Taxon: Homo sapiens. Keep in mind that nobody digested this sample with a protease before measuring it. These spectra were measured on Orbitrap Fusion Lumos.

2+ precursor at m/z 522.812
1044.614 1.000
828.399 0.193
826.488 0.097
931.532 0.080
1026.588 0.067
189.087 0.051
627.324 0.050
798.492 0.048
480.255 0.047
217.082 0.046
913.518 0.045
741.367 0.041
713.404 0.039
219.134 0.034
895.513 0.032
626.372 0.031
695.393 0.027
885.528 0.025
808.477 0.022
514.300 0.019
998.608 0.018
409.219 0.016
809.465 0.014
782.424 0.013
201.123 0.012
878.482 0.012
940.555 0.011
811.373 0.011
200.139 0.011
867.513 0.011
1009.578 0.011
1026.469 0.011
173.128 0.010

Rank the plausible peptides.
  NLRNKSLSL, probability 99%

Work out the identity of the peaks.
200.139: a2; 201.123: y2-H2O; 219.134: y2; 514.300: prec-NH3²⁺; 626.372: b5; 695.393: b6-H2O; 713.404: b6; 798.492: a7; 808.477: b7-H2O; 809.465: b7-NH3; 826.488: b7; 885.528: a8; 895.513: b8-H2O; 913.518: b8; 1044.614: prec
Another precursor seems to contribute: SESNFARAY [z=2] - 217.082: b2; 409.219: y3; 480.255: y4; 627.324: y5; 741.367: y6; 828.399: y7